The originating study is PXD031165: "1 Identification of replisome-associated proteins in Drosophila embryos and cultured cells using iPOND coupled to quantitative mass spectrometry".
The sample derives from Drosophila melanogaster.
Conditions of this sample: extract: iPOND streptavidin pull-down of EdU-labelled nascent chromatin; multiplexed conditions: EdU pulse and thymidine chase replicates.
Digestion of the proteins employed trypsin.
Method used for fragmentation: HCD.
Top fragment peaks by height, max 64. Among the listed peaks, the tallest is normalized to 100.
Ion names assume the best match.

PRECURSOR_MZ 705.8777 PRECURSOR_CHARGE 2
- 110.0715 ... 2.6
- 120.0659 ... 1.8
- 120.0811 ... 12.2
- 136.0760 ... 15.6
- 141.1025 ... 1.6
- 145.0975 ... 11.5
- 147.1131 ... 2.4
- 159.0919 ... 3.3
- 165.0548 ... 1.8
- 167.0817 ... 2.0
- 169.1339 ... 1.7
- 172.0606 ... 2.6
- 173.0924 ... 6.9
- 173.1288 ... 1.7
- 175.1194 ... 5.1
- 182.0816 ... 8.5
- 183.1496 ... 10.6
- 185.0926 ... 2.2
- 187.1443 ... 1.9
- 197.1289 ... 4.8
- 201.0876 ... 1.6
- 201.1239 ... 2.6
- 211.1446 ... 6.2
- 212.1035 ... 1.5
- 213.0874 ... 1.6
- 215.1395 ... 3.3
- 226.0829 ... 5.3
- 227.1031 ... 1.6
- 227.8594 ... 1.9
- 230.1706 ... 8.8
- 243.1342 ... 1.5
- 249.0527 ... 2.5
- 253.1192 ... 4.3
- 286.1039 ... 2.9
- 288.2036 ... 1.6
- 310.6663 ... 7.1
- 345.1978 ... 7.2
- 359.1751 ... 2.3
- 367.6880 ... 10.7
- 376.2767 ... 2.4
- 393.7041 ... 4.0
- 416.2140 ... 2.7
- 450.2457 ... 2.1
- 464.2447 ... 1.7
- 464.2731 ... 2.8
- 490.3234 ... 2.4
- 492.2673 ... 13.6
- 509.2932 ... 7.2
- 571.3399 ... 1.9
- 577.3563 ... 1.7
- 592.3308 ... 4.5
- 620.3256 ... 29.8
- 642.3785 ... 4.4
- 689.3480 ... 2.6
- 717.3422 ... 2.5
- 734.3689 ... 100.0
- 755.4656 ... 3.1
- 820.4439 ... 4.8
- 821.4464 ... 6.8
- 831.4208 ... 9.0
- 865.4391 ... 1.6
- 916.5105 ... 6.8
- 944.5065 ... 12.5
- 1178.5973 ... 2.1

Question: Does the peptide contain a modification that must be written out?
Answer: Yes. Modification list: a TMT 6/10/11-plex tag on the N-terminus.

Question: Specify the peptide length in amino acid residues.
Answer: 10 residues.

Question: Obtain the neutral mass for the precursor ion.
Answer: Multiplying (m/z − 1.00728) by 2 gives a neutral mass of 1409.741 Da.

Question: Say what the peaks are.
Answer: 182.0816 (y1) | 253.1192 (y2) | 345.1978 (b1) | 492.2673 (b2) | 620.3256 (b3) | 734.3689 (b4) | 831.4208 (b5) | 944.5065 (b6) | 717.3422 (b4-NH3) | 464.2731 (a2) | 592.3308 (a3) | 916.5105 (a6) | 145.0975 (internal TA-CO) | 173.0924 (internal TA) | 183.1496 (internal PL-CO) | 187.1443 (internal IT-CO) | 197.1289 (internal IT-H2O) | 211.1446 (internal PL) | 212.1035 (internal NP) | 215.1395 (internal IT) | 120.0811 (imm. F) | 136.0760 (imm. Y) | 230.1706 (tag ion)

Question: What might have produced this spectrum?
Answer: (tmt)-DFQNPLITAY
Probability correct: 99%
Could also be: none in contention

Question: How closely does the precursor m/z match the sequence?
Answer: Theoretical m/z 705.8770; mass error +1.0 ppm.